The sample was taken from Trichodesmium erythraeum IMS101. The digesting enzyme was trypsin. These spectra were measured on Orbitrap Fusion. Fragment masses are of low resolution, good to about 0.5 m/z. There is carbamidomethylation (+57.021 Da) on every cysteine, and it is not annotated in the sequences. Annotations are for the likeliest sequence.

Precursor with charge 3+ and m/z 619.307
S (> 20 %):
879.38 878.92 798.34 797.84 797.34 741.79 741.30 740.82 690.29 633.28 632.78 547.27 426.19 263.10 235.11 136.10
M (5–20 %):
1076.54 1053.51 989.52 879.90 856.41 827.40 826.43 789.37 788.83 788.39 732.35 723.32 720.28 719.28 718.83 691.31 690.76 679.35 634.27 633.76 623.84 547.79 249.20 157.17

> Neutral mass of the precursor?
1854.899 Da, where the mass equals 3 times (m/z − 1.00728).

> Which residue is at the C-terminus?
Arginine (R)

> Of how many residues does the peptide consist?
The peptide is 16 residues long.

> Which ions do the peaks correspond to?
426.19,y4
547.27,y9++
632.78,y11++ +GN
690.29,y12++ +D
740.82,y13++ +T
797.84,y14++ +I
879.38,y15++ +Y
263.10,b2 +VY
157.17,y1-H2O
679.35,y6-NH3
826.43,y7-NH3
989.52,y8-NH3
1076.54,y9-NH3
623.84,y11-H2O++
788.39,y14-H2O++
235.11,a2
136.10,imm. Y
827.40,y7-NH3 13C

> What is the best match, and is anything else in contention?
VYITDGNSYFNRPGPR (prob. 0.99)

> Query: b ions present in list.
b2.